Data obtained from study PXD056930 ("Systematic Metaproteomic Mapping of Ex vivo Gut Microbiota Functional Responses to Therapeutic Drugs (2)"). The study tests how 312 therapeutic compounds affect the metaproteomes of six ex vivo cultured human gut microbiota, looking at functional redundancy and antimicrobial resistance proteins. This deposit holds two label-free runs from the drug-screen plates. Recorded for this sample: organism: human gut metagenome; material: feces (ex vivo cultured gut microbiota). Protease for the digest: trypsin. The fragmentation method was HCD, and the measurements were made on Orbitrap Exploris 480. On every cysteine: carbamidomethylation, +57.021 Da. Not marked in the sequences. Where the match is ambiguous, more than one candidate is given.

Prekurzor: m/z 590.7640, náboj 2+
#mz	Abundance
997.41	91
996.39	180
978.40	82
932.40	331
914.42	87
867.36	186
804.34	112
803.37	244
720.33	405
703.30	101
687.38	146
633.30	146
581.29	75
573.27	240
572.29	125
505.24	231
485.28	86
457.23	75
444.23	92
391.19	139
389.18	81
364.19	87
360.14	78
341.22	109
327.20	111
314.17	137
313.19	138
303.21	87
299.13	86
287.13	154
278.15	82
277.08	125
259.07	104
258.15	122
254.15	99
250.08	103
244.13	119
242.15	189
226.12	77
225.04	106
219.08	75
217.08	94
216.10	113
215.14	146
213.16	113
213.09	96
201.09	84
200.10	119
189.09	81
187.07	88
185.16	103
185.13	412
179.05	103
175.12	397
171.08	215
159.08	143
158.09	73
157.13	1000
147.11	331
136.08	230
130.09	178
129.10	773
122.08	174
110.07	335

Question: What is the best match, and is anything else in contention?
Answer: ALEM(ox)SQNSER
Match probability: 99%

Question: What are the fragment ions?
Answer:
a2: 157.13
y1-NH3: 158.09
y1: 175.12
b2: 185.13
y2-NH3: 287.13
b3: 314.17
y3: 391.19
y4: 505.24
y5: 633.30
y6-NH3: 703.30
y6: 720.33
y7-CH4SO: 803.37
y7: 867.36
y8-CH4SO: 932.40
y8-H2O: 978.40
y8: 996.39

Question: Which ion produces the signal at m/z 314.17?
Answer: The ion observed at m/z 314.17 is b3. It represents the first 3 residues (ALE), charge 1+.

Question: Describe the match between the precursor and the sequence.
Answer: -4.7 ppm, based on a calculated m/z of 590.7668.

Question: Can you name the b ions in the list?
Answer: b2 and b3.